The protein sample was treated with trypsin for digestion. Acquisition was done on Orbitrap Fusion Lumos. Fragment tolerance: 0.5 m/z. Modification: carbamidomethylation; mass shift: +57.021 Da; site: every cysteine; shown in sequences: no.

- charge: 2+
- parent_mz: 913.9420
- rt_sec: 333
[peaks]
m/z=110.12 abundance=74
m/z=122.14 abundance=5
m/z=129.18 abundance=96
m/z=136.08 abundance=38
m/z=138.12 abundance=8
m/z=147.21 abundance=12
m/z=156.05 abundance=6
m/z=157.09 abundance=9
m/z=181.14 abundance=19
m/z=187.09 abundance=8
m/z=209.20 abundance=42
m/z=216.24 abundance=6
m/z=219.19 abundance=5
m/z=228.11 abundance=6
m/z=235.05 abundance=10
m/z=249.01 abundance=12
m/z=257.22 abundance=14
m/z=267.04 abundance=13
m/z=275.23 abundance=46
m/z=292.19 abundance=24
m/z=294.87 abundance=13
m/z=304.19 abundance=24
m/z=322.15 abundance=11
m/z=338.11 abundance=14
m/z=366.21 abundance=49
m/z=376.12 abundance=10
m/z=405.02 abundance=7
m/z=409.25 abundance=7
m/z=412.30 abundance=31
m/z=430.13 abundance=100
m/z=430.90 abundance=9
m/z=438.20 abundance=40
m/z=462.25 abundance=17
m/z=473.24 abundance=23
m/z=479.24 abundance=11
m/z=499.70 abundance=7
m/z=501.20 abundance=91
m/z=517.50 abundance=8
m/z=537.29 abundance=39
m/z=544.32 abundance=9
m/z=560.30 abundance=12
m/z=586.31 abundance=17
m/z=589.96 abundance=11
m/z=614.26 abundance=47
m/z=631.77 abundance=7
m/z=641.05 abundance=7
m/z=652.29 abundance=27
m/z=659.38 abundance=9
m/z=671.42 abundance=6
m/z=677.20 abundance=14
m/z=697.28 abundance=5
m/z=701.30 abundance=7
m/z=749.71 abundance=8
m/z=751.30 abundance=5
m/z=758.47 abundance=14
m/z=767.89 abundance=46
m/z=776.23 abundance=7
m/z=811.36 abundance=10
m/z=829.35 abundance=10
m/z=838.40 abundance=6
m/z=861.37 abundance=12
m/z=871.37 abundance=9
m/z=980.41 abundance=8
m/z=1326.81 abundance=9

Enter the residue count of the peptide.
The peptide has 15 residues.

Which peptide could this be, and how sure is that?
YEHALSQCSVDVYKK - confident

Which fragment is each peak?
y1 = 147.21, y2 = 275.23, y3 = 438.20, y4 = 537.29, y5 = 652.29, y6 = 751.30, y7 = 838.40, y8++ = 499.70, y11 = 1326.81, y13++ = 767.89, b3 = 430.13, b4 = 501.20, b5 = 614.26, b6 = 701.30, b7 = 829.35, y2-H2O = 257.22, y8-H2O = 980.41, b7-H2O = 811.36, a4 = 473.24, a5 = 586.31, immonium H = 110.12

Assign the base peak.
You are looking at b3 at m/z 430.13, which corresponds to the first 3 residues (YEH), charge 1+.

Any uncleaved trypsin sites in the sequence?
It contains 1, located after K14.